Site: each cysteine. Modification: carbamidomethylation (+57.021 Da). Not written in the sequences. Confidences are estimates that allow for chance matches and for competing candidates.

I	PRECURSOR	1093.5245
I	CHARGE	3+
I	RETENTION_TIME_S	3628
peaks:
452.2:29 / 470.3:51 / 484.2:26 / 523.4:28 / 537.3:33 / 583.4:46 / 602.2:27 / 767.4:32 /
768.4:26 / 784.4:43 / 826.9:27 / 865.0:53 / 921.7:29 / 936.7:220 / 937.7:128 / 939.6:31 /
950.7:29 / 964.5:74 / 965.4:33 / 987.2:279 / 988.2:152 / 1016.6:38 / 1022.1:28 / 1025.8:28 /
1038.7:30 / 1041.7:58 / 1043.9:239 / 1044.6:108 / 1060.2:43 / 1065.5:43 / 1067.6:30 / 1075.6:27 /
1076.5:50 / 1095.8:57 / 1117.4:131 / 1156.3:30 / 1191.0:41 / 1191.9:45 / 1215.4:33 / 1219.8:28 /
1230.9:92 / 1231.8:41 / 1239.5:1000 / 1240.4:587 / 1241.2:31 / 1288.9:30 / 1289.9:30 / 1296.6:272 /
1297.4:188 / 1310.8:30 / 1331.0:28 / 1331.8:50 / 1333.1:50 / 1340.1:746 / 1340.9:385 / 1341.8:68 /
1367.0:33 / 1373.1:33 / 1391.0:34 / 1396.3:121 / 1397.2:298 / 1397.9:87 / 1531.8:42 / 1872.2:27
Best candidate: none found
Precursor neutral mass: 3277.552 Da

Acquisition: The biological material was derived from Staphylococcus aureus. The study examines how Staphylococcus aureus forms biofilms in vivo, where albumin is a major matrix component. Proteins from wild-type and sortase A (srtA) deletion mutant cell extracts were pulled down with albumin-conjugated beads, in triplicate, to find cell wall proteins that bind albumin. Conditions of this sample: genotype: wild type; treatment: albumin bait; extract: albumin pull-down. The peptides result from digestion with trypsin. Fragment spectra were generated by CID and measured on LTQ Orbitrap Elite. The fragment scans are low resolution (about ±0.5 m/z).